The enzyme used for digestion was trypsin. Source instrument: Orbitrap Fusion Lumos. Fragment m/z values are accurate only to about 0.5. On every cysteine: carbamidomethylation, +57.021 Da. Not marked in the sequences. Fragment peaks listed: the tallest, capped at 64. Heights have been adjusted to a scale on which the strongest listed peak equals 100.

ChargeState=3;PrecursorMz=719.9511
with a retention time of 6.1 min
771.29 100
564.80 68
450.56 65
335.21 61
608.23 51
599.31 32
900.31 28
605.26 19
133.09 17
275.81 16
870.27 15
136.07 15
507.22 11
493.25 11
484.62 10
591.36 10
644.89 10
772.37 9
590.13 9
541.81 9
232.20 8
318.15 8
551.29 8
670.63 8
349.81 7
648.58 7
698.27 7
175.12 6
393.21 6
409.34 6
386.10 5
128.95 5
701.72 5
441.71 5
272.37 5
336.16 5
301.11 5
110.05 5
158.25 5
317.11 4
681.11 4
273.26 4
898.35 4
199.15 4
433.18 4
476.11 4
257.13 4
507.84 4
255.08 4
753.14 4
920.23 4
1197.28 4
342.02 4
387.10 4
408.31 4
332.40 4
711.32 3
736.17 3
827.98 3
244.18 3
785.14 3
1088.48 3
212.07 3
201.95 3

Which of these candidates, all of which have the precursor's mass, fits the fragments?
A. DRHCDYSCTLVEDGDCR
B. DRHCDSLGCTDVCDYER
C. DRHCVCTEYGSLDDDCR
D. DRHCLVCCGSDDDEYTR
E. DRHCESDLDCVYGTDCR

E = DRHCESDLDCVYGTDCR. How many b and y ions does each candidate match? 6 for A, 6 for B, 7 for C, 7 for D and 19 for E.

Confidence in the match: firm, 99%
Fragment ions: {"175.12": "y_1 +R", "335.21": "y_2 +C", "551.29": "y_4 +TD", "608.23": "y_5 +G", "771.29": "y_6 +Y", "386.10": "y_6^2+", "870.27": "y_7 +V", "409.34": "b_3 +DRH", "698.27": "b_5 +CE", "349.81": "b_5^2+", "785.14": "b_6 +S", "393.21": "b_6^2+", "900.31": "b_7 +D", "450.56": "b_7^2+", "564.80": "b_9^2+ +LD", "644.89": "b_10^2+ +C", "317.11": "y_2-18", "318.15": "y_2-17", "433.18": "y_3-17", "590.13": "y_5-18", "255.08": "b_2-17", "244.18": "a_2", "110.05": "imm(H)", "136.07": "imm(Y)", "772.37": "y_6 13C"}